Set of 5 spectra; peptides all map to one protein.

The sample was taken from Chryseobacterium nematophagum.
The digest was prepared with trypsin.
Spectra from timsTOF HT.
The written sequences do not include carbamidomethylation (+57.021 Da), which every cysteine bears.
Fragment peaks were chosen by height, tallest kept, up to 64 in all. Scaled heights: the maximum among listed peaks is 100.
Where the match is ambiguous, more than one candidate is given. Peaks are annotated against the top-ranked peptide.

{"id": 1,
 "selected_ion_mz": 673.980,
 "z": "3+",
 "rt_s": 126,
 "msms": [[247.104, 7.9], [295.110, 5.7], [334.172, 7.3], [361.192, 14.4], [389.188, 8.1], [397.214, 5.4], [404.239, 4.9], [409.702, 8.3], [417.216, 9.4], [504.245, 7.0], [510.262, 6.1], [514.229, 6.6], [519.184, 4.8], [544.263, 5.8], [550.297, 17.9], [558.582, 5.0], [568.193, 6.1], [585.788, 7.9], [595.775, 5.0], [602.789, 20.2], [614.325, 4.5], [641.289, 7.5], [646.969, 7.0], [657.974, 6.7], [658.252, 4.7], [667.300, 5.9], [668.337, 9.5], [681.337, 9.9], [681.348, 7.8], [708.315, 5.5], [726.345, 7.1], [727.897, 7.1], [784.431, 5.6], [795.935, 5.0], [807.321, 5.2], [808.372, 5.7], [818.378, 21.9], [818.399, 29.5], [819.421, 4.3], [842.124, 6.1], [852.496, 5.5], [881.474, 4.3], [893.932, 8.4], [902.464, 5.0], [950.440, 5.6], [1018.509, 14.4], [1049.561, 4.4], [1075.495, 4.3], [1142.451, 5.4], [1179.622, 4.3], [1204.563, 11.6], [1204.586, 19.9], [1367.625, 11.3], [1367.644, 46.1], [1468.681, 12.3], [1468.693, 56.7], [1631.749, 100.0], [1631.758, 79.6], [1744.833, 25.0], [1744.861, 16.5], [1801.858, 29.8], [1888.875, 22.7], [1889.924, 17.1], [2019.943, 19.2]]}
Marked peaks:
m/z 550.297: y4
m/z 681.337: y5 +M
m/z 818.399: y6 +H
m/z 409.702: y6(2+)
m/z 1018.509: y8 +TV
m/z 1204.586: y10 +GE
m/z 602.789: y10(2+)
m/z 1367.644: y11 +Y
m/z 1468.693: y12 +T
m/z 1631.749: y13 +Y
m/z 1744.833: y14 +I
m/z 1801.858: y15 +G
m/z 1888.875: y16 +S
m/z 389.188: b4
m/z 726.345: y12-NH3(2+)
m/z 361.192: a4
Call: MSGIYTYGETVHMFVER
Estimated confidence: 99%

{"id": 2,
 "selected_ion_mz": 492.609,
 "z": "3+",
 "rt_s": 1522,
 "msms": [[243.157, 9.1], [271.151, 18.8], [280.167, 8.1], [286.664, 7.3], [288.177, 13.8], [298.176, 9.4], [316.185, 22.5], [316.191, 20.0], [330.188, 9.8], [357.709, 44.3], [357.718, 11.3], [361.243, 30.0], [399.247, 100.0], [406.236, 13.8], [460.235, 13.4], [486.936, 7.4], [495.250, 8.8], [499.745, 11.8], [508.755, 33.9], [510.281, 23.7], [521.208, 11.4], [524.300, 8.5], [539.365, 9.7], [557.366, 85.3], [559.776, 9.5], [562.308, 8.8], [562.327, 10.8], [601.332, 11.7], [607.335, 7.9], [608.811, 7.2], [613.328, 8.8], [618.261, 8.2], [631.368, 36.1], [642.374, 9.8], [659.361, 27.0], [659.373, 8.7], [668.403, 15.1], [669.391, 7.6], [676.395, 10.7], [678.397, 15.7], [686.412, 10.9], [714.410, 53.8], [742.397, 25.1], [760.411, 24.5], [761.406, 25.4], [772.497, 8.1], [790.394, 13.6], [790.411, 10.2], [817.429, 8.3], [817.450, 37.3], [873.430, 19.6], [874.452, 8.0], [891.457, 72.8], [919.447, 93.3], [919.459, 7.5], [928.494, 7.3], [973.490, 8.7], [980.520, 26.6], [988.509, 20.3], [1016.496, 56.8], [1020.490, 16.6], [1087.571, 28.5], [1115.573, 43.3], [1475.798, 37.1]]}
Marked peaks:
m/z 361.243: y3 +TLK
m/z 557.366: y5 +PV
m/z 686.412: y6 +E
m/z 817.450: y7 +M
m/z 980.520: y8 +Y
m/z 271.151: b3 +RGG
m/z 399.247: b4 +K
m/z 659.361: b6 +PY
m/z 330.188: b6(2+)
m/z 790.411: b7 +M
m/z 919.447: b8 +E
m/z 460.235: b8(2+)
m/z 1016.496: b9 +P
m/z 508.755: b9(2+)
m/z 1115.573: b10 +V
m/z 608.811: b11(2+) +T
m/z 539.365: y5-H2O
m/z 668.403: y6-H2O
m/z 669.391: y6-NH3
m/z 499.745: b9-H2O(2+)
m/z 243.157: a3
m/z 631.368: a6
m/z 891.457: a8
m/z 988.509: a9
m/z 1087.571: a10
m/z 486.936: parent-NH3(3+)
m/z 1475.798: parent
m/z 280.167: internal PVT-H2O
m/z 298.176: internal PVT
m/z 521.208: internal PYME
m/z 618.261: internal PYMEP
Call: RGGKPYMEPVTLK
Estimated confidence: 99%

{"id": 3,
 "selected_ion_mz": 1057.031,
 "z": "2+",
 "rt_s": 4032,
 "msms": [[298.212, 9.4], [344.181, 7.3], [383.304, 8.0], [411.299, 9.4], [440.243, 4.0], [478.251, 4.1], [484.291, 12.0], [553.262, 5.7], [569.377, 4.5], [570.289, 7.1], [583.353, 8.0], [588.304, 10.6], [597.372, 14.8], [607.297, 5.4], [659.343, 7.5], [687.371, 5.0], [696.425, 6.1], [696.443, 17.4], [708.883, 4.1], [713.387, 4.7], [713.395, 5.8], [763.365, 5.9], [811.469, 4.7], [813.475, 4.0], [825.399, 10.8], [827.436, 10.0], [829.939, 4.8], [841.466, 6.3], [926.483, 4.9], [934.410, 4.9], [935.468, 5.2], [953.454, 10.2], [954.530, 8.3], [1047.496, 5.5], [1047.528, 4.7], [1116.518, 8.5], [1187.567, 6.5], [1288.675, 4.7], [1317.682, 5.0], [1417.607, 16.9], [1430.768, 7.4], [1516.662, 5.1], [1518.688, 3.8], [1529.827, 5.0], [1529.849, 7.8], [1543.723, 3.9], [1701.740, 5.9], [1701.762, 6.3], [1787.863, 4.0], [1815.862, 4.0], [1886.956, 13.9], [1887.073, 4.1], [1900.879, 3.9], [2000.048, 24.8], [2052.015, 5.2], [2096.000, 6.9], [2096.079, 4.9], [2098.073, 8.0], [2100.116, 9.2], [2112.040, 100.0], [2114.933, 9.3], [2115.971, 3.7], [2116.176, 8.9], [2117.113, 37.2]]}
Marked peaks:
m/z 478.251: y4
m/z 607.297: y5 +E
m/z 825.399: y7 +AF
m/z 953.454: y8 +Q
m/z 1116.518: y9 +Y
m/z 1187.567: y10 +A
m/z 1417.607: y12 +DD
m/z 1516.662: y13 +V
m/z 1815.862: y15 +LW
m/z 298.212: b3 +ILA
m/z 411.299: b4 +L
m/z 597.372: b5 +W
m/z 696.443: b6 +V
m/z 811.469: b7 +D
m/z 926.483: b8 +D
m/z 1288.675: b11 +AYQ
m/z 383.304: a4
m/z 569.377: a5
m/z 484.291: internal LALW
Call: ILALWVDDAYQAFEETTK
Estimated confidence: 99%

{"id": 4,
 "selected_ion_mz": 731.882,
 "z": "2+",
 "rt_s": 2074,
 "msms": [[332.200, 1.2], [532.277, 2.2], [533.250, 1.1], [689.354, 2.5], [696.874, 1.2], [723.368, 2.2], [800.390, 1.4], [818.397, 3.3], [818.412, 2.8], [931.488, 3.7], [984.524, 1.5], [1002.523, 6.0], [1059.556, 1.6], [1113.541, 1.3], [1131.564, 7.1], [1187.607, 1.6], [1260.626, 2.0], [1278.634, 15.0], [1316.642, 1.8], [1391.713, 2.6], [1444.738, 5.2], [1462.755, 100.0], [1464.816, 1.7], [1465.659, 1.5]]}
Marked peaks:
m/z 533.250: y4
m/z 689.354: y5 +R
m/z 818.397: y6 +E
m/z 931.488: y7 +L
m/z 1002.523: y8 +A
m/z 1131.564: y9 +E
m/z 1278.634: y10 +F
m/z 1391.713: y11 +L
m/z 332.200: b3 +ALF
m/z 532.277: b5 +EA
m/z 1059.556: b9
m/z 1187.607: b10 +Q
m/z 1316.642: b11 +E
m/z 800.390: y6-H2O
m/z 984.524: y8-H2O
m/z 1113.541: y9-H2O
m/z 1260.626: y10-H2O
m/z 723.368: parent-NH3(2+)
m/z 1462.755: parent
Call: ALFEALEREQEK
Estimated confidence: 99%

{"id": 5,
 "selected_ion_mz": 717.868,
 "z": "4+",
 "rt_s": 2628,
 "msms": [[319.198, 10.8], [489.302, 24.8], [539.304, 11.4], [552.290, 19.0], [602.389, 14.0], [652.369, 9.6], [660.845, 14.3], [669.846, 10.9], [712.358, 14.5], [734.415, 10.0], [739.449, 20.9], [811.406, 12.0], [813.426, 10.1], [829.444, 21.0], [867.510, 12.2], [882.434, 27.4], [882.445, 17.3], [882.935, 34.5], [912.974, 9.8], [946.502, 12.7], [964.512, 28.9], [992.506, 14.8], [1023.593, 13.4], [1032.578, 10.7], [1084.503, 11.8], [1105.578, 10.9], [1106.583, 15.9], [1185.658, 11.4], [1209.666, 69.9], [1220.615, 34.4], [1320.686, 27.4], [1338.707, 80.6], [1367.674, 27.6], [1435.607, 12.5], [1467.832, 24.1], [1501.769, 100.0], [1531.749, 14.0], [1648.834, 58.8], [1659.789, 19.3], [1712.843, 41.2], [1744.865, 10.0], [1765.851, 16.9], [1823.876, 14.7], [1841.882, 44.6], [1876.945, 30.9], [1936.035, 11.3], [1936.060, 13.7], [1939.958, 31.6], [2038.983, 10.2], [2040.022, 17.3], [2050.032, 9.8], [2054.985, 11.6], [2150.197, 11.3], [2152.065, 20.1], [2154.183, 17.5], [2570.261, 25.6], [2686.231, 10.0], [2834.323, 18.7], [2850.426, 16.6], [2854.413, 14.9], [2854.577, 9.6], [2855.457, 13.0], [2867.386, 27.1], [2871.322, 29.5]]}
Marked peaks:
m/z 319.198: y3 +ATK
m/z 489.302: y5 +AV
m/z 602.389: y6 +I
m/z 739.449: y7 +H
m/z 867.510: y8 +Q
m/z 1023.593: y10 +GV
m/z 1209.666: y12 +GE
m/z 1338.707: y13 +E
m/z 669.846: y13(2+)
m/z 1501.769: y14 +Y
m/z 1648.834: y15 +F
m/z 882.434: y16(2+) +D
m/z 1876.945: y17 +L
m/z 2040.022: y18 +Y
m/z 829.444: b7
m/z 992.506: b8 +Y
m/z 1105.578: b9 +L
m/z 1220.615: b10 +D
m/z 1367.674: b11 +F
m/z 1659.789: b13 +YE
m/z 1320.686: y13-H2O
m/z 660.845: y13-H2O(2+)
m/z 964.512: a8
m/z 882.935: y16(2+)+i
Call: KKSQVEEYLDFYEGEGVQHIAVATK
Estimated confidence: 99%

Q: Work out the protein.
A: 4-hydroxyphenylpyruvate dioxygenase (hppD, A0A3M7THX7).

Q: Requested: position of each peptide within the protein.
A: ILALWVDDAYQAFEETTK (97-114), RGGKPYMEPVTLK (115-127), MSGIYTYGETVHMFVER (135-151), KKSQVEEYLDFYEGEGVQHIAVATK (246-270), ALFEALEREQEK (361-372).

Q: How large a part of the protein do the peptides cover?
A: That is 85 of 376 residues, so 23%.